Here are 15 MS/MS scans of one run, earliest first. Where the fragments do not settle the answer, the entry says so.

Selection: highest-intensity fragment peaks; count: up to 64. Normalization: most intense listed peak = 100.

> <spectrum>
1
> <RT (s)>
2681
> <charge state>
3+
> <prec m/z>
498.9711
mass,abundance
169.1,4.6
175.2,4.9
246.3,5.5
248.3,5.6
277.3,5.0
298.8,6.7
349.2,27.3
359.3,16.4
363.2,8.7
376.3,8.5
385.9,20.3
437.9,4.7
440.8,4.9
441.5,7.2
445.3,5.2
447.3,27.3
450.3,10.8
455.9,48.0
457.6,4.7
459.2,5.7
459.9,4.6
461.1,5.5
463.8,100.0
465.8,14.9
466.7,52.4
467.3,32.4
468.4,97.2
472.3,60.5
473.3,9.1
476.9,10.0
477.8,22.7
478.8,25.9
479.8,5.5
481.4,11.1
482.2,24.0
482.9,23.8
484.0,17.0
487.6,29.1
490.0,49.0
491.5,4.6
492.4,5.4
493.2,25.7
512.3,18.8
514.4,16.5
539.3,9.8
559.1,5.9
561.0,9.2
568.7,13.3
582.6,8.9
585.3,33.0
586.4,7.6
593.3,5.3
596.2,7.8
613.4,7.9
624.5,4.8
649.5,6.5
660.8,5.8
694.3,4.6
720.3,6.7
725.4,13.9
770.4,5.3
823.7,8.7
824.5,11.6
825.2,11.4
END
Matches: no confident match

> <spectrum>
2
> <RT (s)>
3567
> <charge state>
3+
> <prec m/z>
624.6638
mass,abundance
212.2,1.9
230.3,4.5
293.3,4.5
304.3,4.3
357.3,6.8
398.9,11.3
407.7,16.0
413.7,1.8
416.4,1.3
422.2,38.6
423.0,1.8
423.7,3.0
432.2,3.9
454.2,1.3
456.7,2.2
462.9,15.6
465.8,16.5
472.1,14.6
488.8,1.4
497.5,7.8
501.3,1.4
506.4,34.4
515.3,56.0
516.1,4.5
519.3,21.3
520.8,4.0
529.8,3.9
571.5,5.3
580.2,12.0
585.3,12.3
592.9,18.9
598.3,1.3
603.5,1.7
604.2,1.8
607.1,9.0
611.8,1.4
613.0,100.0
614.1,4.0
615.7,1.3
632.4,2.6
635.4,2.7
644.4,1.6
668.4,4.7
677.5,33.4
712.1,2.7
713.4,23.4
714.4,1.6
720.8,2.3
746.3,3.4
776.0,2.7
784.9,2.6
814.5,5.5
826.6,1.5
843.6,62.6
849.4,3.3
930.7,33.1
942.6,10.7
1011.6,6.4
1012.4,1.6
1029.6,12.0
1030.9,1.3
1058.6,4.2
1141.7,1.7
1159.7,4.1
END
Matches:
1. [TMT6plex]-NQLQTQSPNISQER: 99%
Share of listed intensity explained: 69%; From protein: Histidine kinase (PAPYR_703, A0ABQ8UZ95)
Fragment matches:
304.3: y2
432.2: y3
519.3: y4
632.4: y5
746.3: y6
843.6: y7
422.2: y7^2
930.7: y8
465.8: y8^2
1058.6: y9
529.8: y9^2
1159.7: y10
580.2: y10^2
585.3: b3
713.4: b4
814.5: b5
407.7: b5^2
942.6: b6
1029.6: b7
515.3: b7^2
677.5: b10^2
720.8: b11^2
784.9: b12^2
849.4: b13^2
456.7: y8-18^2
520.8: y9-18^2
571.5: y10-18^2
635.4: y11-18^2
1011.6: b7-18
506.4: b7-18^2
668.4: b10-18^2
712.1: b11-18^2
776.0: b12-18^2
472.1: b2 or b6^2
714.4: b4 iso1
1012.4: b7-18 iso1

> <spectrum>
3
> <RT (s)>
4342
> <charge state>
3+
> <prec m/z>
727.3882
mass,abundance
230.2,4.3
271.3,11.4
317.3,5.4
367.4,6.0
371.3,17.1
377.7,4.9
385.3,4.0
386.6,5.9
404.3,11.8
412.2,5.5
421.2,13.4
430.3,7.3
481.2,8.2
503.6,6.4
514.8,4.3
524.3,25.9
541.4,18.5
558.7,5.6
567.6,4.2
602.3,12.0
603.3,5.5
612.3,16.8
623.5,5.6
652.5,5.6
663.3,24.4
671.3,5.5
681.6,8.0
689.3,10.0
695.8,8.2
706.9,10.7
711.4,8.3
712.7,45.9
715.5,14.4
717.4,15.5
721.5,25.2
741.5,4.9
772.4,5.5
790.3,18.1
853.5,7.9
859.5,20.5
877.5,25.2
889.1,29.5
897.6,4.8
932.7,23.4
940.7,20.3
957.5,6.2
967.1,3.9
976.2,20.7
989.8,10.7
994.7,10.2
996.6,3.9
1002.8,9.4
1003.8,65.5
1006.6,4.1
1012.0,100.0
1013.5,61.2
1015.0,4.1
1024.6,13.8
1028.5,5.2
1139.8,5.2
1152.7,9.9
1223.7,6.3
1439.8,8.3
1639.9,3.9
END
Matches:
1. [TMT6plex]-SSPTSTSFQASETVPLRR: 99%
Share of listed intensity explained: 49%; From protein: GPR1/FUN34/yaaH family protein (PAPYR_6476, A0ABQ8UF80)
Fragment matches:
541.4: y4
271.3: y4^2
741.5: y6
371.3: y6^2
957.5: y8
1028.5: y9
514.8: y9^2
652.5: y11^2
695.8: y12^2
889.1: y16^2
932.7: y17^2
317.3: b1
404.3: b2
602.3: b4
689.3: b5
877.5: b7
1024.6: b8
1152.7: b9
1223.7: b10
612.3: b10^2
1439.8: b12
1639.9: b14
1003.8: b17^2
524.3: y4-17
623.5: y5-17
853.5: y7-17
671.3: b5-18
772.4: b6-18
859.5: b7-18
1006.6: b8-18
711.4: b12-18^2
994.7: b17-18^2
996.6: a8
721.5: p-18^3

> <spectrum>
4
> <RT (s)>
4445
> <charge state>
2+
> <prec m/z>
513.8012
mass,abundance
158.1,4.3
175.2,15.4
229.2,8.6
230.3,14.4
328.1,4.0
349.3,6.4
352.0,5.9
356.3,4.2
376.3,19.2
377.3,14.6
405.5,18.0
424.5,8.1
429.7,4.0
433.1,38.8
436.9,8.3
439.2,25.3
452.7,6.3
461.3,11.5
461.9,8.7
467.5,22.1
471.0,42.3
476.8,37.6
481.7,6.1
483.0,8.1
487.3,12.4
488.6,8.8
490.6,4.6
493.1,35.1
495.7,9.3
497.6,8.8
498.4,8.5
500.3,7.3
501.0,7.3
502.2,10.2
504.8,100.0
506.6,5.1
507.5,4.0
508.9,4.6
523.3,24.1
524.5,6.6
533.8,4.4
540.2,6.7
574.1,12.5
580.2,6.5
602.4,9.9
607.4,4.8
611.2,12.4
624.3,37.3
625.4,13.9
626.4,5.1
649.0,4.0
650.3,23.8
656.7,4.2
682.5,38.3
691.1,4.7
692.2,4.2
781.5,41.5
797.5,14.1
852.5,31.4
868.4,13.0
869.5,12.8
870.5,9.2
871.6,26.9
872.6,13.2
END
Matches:
1. [TMT6plex]-FYAAVAR: 98%
Share of listed intensity explained: 32%; From protein: Xanthine dehydrogenase (PAPYR_7178, A0ABQ8UI25)
Fragment matches:
175.2: y1
487.3: y5
650.3: y6
377.3: b1
540.2: b2
682.5: b4
781.5: b5
852.5: b6
158.1: y1-17
229.2: y2-17
349.3: a1
504.8: p-18^2

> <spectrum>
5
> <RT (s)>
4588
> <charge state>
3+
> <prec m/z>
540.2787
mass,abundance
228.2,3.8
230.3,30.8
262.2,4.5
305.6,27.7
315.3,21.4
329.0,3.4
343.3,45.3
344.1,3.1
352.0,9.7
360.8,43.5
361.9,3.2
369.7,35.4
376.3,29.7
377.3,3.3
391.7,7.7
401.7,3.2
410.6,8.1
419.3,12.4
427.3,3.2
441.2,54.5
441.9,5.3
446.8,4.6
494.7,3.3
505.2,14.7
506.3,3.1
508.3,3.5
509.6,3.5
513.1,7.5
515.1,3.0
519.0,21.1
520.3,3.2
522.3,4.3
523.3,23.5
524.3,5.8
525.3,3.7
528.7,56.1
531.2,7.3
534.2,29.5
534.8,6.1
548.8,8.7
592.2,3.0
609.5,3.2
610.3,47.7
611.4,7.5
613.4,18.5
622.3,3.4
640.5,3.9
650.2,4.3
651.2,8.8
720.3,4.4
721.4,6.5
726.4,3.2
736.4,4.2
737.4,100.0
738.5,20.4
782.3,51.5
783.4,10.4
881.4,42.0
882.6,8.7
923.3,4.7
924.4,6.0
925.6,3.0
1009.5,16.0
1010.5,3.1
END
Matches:
1. [TMT6plex]-YEEMVQSM[Oxidation]K[TMT6plex]: 99%
Share of listed intensity explained: 49%; From protein: 14-3-3 protein epsilon (PAPYR_2795, A0ABQ8UP39)
Fragment matches:
376.3: y1
523.3: y2
610.3: y3
305.6: y3^2
369.7: y4^2
419.3: y5^2
522.3: b2
651.2: b3
782.3: b4
391.7: b4^2
881.4: b5
441.2: b5^2
1009.5: b6
548.8: b7^2
622.3: b8^2
721.4: y4-17
360.8: y4-18^2
613.4: b8-18^2
377.3: y1 iso1
524.3: y2 iso1
611.4: y3 iso1
783.4: b4 iso1
1010.5: b6 iso1

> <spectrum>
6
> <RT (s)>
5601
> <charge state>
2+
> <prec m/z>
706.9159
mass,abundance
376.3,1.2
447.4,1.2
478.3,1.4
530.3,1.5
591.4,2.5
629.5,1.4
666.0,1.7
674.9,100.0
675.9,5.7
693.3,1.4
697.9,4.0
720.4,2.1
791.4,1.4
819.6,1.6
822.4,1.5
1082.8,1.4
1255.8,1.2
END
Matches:
1. [TMT6plex]-TFIEVM[Oxidation]AK[TMT6plex]: 90%
Share of listed intensity explained: 11%; From protein: CDT1 Geminin-binding domain-containing protein (PAPYR_1409, A0ABQ8USV4)
Fragment matches:
376.3: y1
447.4: y2
478.3: b2
591.4: b3
720.4: b4
819.6: b5
697.9: p-18^2

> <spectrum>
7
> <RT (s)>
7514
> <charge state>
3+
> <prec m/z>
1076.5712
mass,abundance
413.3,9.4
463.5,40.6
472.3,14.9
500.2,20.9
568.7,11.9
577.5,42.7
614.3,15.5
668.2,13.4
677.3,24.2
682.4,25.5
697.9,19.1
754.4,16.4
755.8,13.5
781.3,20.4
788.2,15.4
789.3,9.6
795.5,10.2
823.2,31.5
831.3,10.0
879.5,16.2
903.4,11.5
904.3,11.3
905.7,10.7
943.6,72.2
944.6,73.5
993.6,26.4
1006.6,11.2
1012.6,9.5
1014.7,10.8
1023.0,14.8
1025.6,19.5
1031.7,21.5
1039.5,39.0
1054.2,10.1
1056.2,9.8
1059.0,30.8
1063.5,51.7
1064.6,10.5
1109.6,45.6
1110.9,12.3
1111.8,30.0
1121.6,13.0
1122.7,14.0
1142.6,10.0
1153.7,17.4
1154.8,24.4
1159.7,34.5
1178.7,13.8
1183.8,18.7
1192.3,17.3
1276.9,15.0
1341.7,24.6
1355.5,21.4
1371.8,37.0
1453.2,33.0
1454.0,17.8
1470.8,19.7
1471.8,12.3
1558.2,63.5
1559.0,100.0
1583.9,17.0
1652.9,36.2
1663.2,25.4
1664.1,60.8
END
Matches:
1. [TMT6plex]-RLDQLLTNPNLHLEYGDLTDSSNLTR: 90%
Share of listed intensity explained: 21%; From protein: GDP-mannose 4,6-dehydratase (PAPYR_3351, A0ABQ8US38)
Fragment matches:
677.3: y6
1006.6: y9
1121.6: y10
1341.7: y12
1470.8: y13
1583.9: y14
1023.0: y18^2
614.3: b3
1183.8: b8
697.9: b10^2
823.2: b12^2
879.5: b13^2
1025.6: b15^2
1054.2: b16^2
1111.8: b17^2
754.4: y20^3 or b11^2
1178.7: y11 or y21-17^2
1471.8: y13 iso1

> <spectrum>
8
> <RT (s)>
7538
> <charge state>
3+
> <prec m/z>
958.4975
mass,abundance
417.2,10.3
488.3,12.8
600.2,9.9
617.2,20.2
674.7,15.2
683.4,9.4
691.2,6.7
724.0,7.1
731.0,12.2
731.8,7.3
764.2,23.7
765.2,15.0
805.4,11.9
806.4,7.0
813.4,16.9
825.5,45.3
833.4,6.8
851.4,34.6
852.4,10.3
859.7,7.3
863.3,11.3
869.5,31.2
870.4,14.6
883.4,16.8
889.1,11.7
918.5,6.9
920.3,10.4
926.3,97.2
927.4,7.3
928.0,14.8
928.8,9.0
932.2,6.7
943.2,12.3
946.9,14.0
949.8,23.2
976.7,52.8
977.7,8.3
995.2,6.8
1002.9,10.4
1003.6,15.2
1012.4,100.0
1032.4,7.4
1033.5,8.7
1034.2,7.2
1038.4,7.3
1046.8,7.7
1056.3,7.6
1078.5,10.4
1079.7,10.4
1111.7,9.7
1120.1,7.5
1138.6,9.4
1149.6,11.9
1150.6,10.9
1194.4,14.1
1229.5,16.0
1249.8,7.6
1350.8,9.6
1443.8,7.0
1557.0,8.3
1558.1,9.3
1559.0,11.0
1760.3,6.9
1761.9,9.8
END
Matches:
1. [TMT6plex]-SPQVNNPPSNTLFVANLSFEANQR: 90%
Share of listed intensity explained: 41%; From protein: Nucleolin S homeolog (PAPYR_8034, A0ABQ8UBH7)
Fragment matches:
417.2: y3
488.3: y4
617.2: y5
764.2: y6
851.4: y7
1078.5: y9
1149.6: y10
805.4: y14^2
869.5: b6
683.4: b11^2
813.4: b13^2
863.3: b14^2
1012.4: b17^2
1229.5: b21^2
600.2: y5-17
833.4: y7-18
731.0: b12-18^2
1120.1: b19-18^2
1002.9: y18^2 or b17-18^2
765.2: y6 iso1
852.4: y7 iso1
870.4: b6 iso1

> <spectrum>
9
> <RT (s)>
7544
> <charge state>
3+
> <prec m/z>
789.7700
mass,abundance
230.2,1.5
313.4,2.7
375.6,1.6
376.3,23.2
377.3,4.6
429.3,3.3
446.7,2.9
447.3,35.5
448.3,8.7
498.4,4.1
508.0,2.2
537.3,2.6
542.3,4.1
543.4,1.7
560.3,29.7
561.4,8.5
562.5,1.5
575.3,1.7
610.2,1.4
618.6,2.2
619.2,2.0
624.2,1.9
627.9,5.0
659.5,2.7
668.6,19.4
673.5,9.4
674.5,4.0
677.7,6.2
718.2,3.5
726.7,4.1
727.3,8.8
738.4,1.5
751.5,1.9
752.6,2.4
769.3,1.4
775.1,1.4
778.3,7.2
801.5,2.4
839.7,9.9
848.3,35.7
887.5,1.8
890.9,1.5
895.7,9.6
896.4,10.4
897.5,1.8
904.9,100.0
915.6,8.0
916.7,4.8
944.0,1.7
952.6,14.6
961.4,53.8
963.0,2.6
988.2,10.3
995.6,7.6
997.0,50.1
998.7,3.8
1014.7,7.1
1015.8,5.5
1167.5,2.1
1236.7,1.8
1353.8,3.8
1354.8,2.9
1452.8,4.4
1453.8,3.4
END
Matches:
1. [TMT6plex]-GSYSGGTGVGDSVVNQLLAK[TMT6plex]: 99%
Share of listed intensity explained: 82%; From protein: Vesicle-fusing ATPase (PAPYR_9960, A0ABQ8UCR1)
Fragment matches:
376.3: y1
447.3: y2
560.3: y3
673.5: y4
801.5: y5
915.6: y6
1014.7: y7
508.0: y7^2
537.3: b3
738.4: b6
896.4: b8
995.6: b9
1167.5: b11
627.9: b12^2
1353.8: b13
1452.8: b14
727.3: b14^2
848.3: b16^2
904.9: b17^2
961.4: b18^2
997.0: b19^2
429.3: y2-18
542.3: y3-18
668.6: b13-18^2
895.7: b17-18^2
377.3: y1 iso1
448.3: y2 iso1
543.4: y3-18 iso1
561.4: y3 iso1
674.5: y4 iso1
916.7: y6 iso1
1015.8: y7 iso1
1354.8: b13 iso1
1453.8: b14 iso1

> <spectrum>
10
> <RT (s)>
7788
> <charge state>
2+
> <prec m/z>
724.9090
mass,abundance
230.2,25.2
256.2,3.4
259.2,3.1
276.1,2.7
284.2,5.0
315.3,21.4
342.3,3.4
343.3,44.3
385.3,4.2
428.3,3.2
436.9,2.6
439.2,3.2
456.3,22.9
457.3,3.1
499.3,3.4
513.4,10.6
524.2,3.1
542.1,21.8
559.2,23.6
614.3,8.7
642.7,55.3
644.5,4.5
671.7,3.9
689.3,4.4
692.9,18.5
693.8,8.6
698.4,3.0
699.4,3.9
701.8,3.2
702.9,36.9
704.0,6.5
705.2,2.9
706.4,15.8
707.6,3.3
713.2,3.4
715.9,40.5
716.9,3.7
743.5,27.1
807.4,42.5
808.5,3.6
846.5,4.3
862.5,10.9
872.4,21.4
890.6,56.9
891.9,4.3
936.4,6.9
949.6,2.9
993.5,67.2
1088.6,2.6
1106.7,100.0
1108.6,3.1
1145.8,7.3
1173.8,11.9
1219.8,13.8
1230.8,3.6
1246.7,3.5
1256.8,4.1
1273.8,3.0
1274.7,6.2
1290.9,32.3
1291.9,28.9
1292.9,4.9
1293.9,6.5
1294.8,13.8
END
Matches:
1. [TMT6plex]-ILGETFPWTR: 99%
Share of listed intensity explained: 58%; From protein: Molybdenum cofactor sulfurase (PAPYR_3385, A0ABQ8US68)
Fragment matches:
276.1: y2
559.2: y4
706.4: y5
807.4: y6
993.5: y8
1106.7: y9
343.3: b1
456.3: b2
513.4: b3
743.5: b5
890.6: b6
1173.8: b8
1274.7: b9
259.2: y2-17
1088.6: y9-18
1256.8: b9-18
315.3: a1
428.3: a2
614.3: a4
1145.8: a8
1246.7: a9
715.9: p-18^2
457.3: b2 iso1
707.6: y5 iso1
808.5: y6 iso1

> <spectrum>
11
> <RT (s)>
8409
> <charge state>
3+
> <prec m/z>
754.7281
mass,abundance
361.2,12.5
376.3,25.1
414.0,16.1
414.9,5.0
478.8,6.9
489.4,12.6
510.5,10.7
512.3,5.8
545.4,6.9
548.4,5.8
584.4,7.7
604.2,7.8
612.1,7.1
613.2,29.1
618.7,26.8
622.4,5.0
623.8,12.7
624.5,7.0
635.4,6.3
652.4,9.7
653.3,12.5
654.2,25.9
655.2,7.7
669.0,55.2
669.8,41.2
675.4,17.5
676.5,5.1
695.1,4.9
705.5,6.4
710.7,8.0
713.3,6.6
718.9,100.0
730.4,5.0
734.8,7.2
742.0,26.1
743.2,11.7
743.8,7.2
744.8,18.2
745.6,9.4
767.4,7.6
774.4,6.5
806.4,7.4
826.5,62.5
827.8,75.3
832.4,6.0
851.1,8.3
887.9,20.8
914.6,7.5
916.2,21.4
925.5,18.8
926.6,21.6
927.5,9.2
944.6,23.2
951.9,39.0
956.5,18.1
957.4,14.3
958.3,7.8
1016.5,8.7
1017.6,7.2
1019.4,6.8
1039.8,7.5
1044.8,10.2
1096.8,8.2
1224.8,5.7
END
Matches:
1. [TMT6plex]-FEIEEAANLGNATQLAWR: 60%
2. other: 40%
Fragment matches:
361.2: y2
545.4: y4
774.4: y6
1016.5: y9
622.4: y11^2
1019.4: b7
623.8: b9^2
652.4: b10^2
744.8: b12^2
916.2: b15^2
951.9: b16^2
1044.8: b17^2
730.4: b4-18

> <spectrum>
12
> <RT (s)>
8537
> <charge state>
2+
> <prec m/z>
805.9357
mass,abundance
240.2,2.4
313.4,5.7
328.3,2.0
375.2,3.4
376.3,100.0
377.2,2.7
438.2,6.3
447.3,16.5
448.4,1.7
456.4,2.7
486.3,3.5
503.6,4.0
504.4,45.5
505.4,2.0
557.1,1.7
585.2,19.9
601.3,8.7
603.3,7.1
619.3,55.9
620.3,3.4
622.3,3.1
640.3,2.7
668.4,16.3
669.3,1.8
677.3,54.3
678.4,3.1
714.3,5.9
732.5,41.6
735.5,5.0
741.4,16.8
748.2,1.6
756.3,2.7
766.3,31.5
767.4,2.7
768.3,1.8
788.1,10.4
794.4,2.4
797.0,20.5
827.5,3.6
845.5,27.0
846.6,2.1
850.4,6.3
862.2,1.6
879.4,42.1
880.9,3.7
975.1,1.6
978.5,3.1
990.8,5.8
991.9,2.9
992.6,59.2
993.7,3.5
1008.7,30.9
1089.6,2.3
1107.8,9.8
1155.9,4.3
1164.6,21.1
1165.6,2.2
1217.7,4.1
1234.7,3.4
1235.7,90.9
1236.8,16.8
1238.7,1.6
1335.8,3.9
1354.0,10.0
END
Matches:
1. [Acetyl]-SQPTFYLLDGAK[TMT6plex]: 99%
Share of listed intensity explained: 92%; From protein: F/Y-rich N-terminus family protein (PAPYR_6236, A0ABQ8UIT3)
Fragment matches:
376.3: y1
447.3: y2
504.4: y3
619.3: y4
732.5: y5
845.5: y6
1008.7: y7
1155.9: y8
1354.0: y10
677.3: y10^2
741.4: y11^2
456.4: b4
603.3: b5
766.3: b6
879.4: b7
992.6: b8
1107.8: b9
1164.6: b10
1235.7: b11
486.3: y3-18
601.3: y4-18
714.3: y5-18
827.5: y6-18
990.8: y7-18
1238.7: y9-18
1335.8: y10-18
668.4: y10-18^2
240.2: b2-18
438.2: b4-18
585.2: b5-18
1089.6: b9-18
1217.7: b11-18
797.0: p-18^2
377.2: y1 iso1
448.4: y2 iso1
505.4: y3 iso1
620.3: y4 iso1
767.4: b6 iso1
846.6: y6 iso1
991.9: y7-18 iso1
993.7: b8 iso1
1165.6: b10 iso1
1236.8: b11 iso1

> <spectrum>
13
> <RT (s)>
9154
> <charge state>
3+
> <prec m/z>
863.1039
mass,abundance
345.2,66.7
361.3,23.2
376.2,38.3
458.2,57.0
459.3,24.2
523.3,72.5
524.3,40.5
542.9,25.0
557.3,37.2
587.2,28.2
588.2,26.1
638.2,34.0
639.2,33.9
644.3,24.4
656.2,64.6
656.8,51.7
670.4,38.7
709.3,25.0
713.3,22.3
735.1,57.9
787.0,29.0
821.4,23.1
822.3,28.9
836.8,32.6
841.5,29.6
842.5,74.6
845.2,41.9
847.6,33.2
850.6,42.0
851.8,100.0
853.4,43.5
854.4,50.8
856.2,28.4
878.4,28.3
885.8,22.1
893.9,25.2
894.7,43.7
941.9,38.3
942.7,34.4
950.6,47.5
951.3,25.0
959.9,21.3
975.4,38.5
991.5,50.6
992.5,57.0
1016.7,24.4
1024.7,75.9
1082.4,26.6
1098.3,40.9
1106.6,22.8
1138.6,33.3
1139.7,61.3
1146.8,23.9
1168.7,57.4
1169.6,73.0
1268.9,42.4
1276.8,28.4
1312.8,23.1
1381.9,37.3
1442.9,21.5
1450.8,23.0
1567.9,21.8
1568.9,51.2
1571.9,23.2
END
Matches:
1. [TMT6plex]-AAVEQINEQVMEC[Carbamidomethyl]FADFK[TMT6plex]: 90%
Share of listed intensity explained: 18%; From protein: Vps52 (PAPYR_7985, A0ABQ8UE80)
Fragment matches:
376.2: y1
523.3: y2
638.2: y3
709.3: y4
1016.7: y6
1276.8: y8
841.5: b6
542.9: b8^2
656.2: b10^2
1442.9: b11
1571.9: b12
975.4: b15^2
1106.6: b17^2

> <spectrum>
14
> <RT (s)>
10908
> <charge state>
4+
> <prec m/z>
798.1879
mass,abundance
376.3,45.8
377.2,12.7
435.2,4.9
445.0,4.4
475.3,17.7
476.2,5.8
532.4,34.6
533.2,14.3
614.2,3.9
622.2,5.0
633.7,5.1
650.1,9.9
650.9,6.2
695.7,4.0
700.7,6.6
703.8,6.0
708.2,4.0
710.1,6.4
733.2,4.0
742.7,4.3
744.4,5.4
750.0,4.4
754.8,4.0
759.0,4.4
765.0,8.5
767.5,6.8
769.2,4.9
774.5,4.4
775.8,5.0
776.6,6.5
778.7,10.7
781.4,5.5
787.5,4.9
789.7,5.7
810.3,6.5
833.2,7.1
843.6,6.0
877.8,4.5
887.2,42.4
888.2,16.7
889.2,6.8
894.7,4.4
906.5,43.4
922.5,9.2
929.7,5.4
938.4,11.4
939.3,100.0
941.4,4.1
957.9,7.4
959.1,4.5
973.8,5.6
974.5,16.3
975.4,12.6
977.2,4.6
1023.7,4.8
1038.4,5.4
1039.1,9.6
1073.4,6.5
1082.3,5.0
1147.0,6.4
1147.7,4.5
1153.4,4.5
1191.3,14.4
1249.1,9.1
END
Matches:
1. [TMT6plex]-LFVANLPFSVTSEQLAQSFADYGVK[TMT6plex]: 90%
Share of listed intensity explained: 35%; From protein: Glycine-rich RNA binding protein (PAPYR_9071, A0ABQ8U990)
Fragment matches:
376.3: y1
475.3: y2
532.4: y3
810.3: y5
778.7: y12^2
774.5: b5
887.2: b6
938.4: b15^2
974.5: b16^2
377.2: y1 iso1
476.2: y2 iso1
533.2: y3 iso1
888.2: b6 iso1

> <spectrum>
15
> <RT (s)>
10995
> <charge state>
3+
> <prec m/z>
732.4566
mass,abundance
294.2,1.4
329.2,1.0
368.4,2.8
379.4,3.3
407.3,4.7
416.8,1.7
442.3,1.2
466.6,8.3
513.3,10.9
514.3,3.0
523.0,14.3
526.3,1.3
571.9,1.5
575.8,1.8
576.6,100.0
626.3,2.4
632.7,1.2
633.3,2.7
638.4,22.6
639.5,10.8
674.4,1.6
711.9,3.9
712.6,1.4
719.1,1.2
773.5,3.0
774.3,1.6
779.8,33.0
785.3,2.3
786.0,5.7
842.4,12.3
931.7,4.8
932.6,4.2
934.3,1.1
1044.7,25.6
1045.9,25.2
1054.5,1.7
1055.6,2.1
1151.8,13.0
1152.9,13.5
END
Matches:
1. [TMT6plex]-VIPVPPVIPPLAFLPSPGR: 99%
Share of listed intensity explained: 78%; From protein: NAD(+) synthase (glutamine-hydrolyzing) (PAPYR_5940, A0ABQ8UGK2)
Fragment matches:
513.3: y5
626.3: y6
773.5: y7
1151.8: y11
576.6: y11^2
633.3: y12^2
779.8: y15^2
442.3: b2
638.4: b4
368.4: b5^2
931.7: b7
466.6: b7^2
1044.7: b8
523.0: b8^2
711.9: b12^2
842.4: b14^2
514.3: y5 iso1
639.5: b4 iso1
774.3: y7 iso1

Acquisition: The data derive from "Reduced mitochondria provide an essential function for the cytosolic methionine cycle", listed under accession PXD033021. organism=Paratrimastix pyriformis. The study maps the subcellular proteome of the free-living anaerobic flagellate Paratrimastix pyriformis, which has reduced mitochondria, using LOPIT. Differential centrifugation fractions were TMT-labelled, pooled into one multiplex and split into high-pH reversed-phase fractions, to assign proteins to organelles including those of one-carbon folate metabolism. Recorded for this sample: material: cells; tmt channels: differential centrifugation subcellular fractions (LOPIT). Protein cleavage by trypsin. Spectra were acquired by CID fragmentation; the instrument was Orbitrap Fusion. Fragment masses are of low resolution, good to about 0.5 m/z.